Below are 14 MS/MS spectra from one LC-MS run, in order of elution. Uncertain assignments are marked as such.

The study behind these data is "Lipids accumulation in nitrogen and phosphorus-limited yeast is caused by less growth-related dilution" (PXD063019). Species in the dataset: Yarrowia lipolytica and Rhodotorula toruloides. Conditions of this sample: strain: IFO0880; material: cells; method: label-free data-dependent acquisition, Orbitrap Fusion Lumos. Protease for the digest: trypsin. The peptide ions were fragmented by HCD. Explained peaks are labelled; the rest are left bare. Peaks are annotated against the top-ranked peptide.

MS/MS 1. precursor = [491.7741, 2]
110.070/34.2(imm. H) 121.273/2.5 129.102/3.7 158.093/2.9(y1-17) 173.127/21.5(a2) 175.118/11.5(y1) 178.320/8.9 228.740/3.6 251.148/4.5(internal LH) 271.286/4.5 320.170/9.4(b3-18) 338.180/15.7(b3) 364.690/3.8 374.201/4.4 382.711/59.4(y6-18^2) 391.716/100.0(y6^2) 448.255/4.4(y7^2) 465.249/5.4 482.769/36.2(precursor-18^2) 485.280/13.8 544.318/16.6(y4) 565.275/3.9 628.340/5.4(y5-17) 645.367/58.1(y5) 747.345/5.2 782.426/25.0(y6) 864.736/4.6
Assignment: SLHTQQLR
Chance of being right: 90%
Theoretical neutral mass: 981.5356 Da
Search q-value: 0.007
Order taken from the database: Q5-L7

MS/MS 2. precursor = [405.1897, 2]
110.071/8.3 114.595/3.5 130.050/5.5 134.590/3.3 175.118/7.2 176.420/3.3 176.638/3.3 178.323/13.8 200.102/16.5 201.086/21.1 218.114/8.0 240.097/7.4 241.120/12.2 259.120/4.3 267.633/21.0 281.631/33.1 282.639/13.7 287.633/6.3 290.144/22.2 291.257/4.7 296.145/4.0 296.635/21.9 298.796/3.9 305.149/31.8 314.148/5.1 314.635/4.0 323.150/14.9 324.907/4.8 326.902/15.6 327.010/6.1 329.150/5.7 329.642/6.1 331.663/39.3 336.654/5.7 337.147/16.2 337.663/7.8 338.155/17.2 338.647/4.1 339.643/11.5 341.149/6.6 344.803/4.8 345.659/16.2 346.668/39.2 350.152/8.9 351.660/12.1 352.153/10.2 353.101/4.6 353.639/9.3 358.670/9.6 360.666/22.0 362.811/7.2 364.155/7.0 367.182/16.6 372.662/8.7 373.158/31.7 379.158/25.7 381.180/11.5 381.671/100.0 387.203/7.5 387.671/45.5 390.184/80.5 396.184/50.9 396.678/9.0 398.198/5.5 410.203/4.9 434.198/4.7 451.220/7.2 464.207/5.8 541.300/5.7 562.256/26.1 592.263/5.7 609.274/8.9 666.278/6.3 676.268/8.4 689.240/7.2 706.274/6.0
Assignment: no confident match

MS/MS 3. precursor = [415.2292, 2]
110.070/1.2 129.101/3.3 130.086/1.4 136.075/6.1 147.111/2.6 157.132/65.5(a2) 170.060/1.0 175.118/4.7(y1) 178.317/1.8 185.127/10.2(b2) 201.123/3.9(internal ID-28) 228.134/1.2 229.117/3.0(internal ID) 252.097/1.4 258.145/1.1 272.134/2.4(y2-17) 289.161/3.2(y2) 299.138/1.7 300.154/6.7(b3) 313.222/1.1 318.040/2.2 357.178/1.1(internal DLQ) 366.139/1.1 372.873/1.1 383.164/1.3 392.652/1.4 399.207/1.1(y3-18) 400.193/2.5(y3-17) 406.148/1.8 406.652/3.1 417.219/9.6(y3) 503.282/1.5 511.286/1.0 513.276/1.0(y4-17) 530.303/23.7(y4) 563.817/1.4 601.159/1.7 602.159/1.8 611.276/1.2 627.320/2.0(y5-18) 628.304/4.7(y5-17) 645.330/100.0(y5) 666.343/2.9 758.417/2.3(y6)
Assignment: AIDLQNR
Chance of being right: 95%
Theoretical neutral mass: 828.4454 Da
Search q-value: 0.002
Order taken from the database: none

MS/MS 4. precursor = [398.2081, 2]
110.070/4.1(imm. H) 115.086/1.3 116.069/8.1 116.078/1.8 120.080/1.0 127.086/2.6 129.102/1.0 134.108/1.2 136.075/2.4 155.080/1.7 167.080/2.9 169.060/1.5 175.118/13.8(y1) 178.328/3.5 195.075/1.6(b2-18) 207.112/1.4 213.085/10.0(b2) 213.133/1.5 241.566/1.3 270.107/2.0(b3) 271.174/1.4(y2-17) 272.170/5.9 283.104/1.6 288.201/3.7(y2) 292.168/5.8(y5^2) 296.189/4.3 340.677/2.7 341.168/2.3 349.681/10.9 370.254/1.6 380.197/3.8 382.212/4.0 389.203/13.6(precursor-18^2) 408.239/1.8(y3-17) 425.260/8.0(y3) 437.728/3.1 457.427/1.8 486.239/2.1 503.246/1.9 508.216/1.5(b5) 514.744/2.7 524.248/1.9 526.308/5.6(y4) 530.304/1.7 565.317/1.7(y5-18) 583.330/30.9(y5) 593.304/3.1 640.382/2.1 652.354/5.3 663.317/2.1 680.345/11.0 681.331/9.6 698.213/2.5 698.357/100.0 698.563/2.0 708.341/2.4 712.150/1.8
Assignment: DPGTHIR
Chance of being right: 35%

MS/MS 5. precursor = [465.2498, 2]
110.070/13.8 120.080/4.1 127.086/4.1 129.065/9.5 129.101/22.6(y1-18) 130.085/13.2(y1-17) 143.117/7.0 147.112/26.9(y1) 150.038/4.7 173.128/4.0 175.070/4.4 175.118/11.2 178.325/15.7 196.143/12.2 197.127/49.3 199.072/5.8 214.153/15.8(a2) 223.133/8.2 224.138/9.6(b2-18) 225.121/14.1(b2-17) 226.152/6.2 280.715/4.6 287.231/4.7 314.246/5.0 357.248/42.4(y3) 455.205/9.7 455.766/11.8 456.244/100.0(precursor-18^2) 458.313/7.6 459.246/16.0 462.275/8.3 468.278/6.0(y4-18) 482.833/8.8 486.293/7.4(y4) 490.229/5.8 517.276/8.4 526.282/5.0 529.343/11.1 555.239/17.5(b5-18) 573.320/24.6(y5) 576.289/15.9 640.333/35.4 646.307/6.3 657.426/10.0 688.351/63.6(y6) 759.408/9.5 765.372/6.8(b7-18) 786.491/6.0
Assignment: QIDSEPLK
Chance of being right: 95%
Theoretical neutral mass: 928.4866 Da
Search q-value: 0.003
From protein: HECT-type E3 ubiquitin transferase (FGENESH: predicted gene_6.181, A0A0K3CEP6)
Location: 1812-1819
Order taken from the database: Q1-I2, P6-L7

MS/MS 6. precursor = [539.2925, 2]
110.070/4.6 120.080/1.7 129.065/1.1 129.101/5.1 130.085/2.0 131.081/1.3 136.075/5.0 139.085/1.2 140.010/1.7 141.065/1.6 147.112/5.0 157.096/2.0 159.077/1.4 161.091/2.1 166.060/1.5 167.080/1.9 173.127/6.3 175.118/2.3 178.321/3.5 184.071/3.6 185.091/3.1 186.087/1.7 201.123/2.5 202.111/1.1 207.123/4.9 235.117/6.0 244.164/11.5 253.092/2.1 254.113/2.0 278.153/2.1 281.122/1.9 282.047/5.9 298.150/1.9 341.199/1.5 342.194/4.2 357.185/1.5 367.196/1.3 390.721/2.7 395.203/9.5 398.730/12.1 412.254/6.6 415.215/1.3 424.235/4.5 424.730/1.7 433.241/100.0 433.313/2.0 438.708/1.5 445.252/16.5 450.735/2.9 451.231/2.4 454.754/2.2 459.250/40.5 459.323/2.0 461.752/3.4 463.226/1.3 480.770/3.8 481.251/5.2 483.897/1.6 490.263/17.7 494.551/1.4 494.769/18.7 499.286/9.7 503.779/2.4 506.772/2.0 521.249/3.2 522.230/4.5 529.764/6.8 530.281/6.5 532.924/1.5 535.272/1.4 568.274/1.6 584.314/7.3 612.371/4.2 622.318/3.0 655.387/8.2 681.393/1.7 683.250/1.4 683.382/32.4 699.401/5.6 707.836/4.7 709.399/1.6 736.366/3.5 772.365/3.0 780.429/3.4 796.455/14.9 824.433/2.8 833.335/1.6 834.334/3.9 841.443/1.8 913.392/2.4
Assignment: unknown

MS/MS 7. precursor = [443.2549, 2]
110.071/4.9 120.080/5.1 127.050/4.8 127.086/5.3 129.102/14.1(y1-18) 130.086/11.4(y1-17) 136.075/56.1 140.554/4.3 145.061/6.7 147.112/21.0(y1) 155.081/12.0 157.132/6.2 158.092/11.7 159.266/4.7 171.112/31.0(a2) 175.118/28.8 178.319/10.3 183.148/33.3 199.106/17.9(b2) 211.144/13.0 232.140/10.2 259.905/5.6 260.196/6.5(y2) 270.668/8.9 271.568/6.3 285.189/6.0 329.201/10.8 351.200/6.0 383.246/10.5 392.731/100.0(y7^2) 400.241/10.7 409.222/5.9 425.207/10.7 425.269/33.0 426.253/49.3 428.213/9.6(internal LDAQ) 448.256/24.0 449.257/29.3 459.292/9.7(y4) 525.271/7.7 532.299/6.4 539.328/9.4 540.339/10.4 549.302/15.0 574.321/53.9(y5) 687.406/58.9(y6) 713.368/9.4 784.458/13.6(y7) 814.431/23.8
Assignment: TPLDAQIK
Chance of being right: 95%
Theoretical neutral mass: 884.4967 Da
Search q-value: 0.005
Order taken from the database: A5-Q6

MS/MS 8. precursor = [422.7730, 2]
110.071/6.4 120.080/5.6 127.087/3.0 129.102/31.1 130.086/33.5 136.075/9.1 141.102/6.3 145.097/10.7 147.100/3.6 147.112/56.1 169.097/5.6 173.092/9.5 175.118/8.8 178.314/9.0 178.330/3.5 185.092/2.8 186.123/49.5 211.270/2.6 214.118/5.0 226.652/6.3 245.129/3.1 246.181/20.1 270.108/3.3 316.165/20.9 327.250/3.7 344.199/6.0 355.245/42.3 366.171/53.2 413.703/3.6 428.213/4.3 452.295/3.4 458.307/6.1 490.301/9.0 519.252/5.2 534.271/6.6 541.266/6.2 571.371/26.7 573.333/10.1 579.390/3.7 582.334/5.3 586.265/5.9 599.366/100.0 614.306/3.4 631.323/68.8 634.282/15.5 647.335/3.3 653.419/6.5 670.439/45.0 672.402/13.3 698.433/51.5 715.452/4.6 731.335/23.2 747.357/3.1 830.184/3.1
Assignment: unassigned

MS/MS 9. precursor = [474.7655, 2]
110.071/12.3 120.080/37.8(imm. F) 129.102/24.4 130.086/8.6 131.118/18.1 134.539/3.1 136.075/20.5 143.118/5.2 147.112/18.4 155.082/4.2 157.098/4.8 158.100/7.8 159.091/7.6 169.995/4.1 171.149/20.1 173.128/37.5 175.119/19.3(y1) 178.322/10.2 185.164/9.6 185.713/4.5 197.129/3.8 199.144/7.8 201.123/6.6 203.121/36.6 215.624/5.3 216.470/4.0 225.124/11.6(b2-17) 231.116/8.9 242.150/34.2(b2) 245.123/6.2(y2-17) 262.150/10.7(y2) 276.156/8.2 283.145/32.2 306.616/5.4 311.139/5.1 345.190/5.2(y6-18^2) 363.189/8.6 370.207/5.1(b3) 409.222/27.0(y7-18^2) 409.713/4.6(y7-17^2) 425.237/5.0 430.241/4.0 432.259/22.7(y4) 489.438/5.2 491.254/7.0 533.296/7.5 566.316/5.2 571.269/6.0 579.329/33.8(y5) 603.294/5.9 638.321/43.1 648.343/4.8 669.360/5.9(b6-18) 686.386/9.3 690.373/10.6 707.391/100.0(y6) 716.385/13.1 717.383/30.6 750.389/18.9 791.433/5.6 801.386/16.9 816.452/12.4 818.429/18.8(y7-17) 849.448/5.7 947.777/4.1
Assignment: LQQFGISR
Chance of being right: 70%

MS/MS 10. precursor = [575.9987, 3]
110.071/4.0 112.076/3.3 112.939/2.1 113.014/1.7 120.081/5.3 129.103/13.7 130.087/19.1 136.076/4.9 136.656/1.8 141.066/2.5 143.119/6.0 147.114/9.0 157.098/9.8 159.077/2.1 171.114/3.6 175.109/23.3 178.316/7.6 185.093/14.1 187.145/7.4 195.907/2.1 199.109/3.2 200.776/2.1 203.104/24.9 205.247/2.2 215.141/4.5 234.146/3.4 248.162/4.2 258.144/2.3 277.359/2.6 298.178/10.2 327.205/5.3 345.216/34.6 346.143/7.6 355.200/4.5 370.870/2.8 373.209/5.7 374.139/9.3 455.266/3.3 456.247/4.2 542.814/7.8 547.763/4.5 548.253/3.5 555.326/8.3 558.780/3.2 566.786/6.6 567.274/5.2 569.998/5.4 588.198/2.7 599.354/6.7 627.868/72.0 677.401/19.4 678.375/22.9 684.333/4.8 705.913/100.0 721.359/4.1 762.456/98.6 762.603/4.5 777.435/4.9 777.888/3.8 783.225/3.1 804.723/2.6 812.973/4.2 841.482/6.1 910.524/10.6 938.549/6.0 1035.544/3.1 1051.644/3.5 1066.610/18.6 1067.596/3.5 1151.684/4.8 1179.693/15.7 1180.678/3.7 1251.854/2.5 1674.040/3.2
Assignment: no reliable match

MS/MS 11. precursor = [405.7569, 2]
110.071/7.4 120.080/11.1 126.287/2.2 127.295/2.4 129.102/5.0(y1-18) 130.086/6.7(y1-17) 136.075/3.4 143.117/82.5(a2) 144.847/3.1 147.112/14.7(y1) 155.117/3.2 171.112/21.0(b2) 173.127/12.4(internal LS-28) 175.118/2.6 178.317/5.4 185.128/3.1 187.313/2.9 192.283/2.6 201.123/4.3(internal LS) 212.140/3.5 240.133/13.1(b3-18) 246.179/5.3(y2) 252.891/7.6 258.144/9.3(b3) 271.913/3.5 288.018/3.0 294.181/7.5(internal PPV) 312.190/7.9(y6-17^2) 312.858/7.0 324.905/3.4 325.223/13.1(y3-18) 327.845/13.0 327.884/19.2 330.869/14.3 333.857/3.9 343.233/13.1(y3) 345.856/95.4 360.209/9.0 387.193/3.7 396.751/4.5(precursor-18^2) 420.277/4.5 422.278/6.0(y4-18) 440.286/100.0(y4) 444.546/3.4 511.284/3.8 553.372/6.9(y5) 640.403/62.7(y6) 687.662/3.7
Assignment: GLSLPPVK
Chance of being right: 98%
Theoretical neutral mass: 809.5011 Da
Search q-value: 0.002
Order taken from the database: G1-L2

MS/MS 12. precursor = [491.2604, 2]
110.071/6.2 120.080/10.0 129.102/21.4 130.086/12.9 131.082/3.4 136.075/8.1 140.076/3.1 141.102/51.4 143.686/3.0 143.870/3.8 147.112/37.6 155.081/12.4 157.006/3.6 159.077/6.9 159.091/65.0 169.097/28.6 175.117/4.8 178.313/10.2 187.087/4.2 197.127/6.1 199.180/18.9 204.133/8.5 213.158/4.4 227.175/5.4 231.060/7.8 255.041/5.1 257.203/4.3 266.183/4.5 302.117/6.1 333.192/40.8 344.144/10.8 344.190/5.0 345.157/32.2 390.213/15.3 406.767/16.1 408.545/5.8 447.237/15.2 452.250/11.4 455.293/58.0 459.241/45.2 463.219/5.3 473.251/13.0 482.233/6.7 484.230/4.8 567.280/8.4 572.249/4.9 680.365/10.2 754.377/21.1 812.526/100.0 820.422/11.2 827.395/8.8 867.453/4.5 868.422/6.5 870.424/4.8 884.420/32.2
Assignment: no peptide assigned

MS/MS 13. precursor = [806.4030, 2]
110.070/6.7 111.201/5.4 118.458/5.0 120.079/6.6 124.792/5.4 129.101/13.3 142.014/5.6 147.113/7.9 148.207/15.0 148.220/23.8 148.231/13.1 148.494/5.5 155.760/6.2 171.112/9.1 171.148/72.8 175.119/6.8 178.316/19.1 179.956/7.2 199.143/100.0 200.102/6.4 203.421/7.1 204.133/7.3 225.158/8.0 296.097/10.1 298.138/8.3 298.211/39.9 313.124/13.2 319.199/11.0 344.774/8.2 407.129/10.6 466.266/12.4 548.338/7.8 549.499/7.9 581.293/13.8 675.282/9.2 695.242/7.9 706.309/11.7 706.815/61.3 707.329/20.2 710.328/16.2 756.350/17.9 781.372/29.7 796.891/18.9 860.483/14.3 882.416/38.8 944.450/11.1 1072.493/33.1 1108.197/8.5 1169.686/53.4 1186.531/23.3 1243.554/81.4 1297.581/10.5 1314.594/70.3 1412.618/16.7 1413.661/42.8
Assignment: unidentified

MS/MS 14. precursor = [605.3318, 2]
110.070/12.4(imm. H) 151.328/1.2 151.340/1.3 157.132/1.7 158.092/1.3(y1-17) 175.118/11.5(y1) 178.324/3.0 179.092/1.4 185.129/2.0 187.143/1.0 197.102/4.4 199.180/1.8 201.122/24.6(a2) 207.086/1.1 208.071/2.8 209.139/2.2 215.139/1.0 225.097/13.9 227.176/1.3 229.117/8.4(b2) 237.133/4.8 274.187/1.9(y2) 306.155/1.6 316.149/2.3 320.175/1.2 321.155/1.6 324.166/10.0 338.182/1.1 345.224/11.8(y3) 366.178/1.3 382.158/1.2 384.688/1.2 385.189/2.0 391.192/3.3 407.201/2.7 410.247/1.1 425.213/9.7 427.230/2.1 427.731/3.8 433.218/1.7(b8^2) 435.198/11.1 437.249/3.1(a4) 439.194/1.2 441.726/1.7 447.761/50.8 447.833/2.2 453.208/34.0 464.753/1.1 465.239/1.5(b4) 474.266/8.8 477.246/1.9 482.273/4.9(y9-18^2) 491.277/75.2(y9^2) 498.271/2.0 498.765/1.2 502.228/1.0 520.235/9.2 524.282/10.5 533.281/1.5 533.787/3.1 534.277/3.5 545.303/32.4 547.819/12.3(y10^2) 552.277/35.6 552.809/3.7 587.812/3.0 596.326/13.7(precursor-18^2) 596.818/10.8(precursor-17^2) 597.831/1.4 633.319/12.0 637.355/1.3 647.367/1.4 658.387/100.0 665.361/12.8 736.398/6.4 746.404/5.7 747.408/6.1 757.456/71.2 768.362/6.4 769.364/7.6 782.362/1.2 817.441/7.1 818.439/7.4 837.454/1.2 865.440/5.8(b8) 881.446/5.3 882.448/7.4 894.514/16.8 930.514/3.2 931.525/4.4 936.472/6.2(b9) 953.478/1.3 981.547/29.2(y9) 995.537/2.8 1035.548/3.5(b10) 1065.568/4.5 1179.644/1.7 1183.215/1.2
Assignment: DIVHITADAVR
Chance of being right: 25%
Further peaks fit a co-eluting peptide: GPVRENDILALLESER, 3+, precursor 604.33. Ions: y3 391.192, b4 410.247, y4 520.235, y5 633.319, y6 746.404, b7 768.362, y7 817.441, b8 881.446, b10 1065.568